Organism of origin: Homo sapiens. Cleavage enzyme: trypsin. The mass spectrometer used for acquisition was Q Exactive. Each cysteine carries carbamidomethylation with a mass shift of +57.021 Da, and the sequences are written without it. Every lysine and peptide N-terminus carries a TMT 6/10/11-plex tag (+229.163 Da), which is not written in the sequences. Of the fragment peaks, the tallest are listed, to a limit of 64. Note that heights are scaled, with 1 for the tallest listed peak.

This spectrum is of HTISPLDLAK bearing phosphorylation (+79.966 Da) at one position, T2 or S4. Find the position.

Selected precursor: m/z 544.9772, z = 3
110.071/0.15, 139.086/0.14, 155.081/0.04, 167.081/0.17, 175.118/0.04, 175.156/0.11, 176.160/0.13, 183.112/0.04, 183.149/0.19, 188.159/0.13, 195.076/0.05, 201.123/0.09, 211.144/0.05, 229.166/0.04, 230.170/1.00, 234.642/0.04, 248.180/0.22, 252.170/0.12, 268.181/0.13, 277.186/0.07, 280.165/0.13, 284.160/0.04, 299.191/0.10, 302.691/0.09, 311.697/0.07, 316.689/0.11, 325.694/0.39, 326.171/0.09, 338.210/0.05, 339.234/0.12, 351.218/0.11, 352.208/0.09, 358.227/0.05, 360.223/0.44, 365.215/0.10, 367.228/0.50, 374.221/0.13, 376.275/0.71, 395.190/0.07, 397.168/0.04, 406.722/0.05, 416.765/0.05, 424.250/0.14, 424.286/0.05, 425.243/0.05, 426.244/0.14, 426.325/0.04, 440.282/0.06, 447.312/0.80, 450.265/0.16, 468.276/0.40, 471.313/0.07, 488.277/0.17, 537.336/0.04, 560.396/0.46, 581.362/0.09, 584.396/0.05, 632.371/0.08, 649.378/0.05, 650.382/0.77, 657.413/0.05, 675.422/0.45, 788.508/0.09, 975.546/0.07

Site assignment: S4 (HTIS[Phospho]PLDLAK). Localization to S4 is in line with b2++ at 234.642, b2 at 468.276 and b3 at 581.362; localization to T2 is not.

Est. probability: 99%
Fragment annotation: {"230.170": "cleaved tag", "447.312": "y2", "650.382": "b4-H3PO4", "376.275": "y1", "367.228": "b1", "560.396": "y3", "675.422": "y4", "468.276": "b2", "325.694": "b4-H3PO4++", "183.149": "PL-CO internal", "488.277": "b7-H3PO4++", "450.265": "b2-H2O", "110.071": "immonium H", "374.221": "b5-H3PO4++", "339.234": "a1", "581.362": "b3", "326.171": "PLD internal", "788.508": "y5", "975.546": "b7-H3PO4", "440.282": "a2", "211.144": "PL internal", "657.413": "y4-H2O", "234.642": "b2++"}